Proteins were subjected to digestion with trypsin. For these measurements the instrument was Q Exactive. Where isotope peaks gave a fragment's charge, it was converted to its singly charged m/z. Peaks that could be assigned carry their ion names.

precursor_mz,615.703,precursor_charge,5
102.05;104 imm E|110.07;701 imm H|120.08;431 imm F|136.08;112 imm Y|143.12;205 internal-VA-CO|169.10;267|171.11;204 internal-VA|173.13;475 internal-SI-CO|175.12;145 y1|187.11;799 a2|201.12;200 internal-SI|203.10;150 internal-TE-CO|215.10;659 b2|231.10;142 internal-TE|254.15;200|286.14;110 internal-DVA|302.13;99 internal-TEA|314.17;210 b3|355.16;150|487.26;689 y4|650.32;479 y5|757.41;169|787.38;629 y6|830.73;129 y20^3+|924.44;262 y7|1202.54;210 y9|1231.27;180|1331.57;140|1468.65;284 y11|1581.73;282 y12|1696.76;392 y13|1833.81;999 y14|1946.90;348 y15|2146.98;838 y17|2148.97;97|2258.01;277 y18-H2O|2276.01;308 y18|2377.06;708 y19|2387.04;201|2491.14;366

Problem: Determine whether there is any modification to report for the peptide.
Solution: No, there is none to report.

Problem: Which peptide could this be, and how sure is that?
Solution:
  VDVASILTEAEIHDIHEFMHHYPQSR, probability 0.99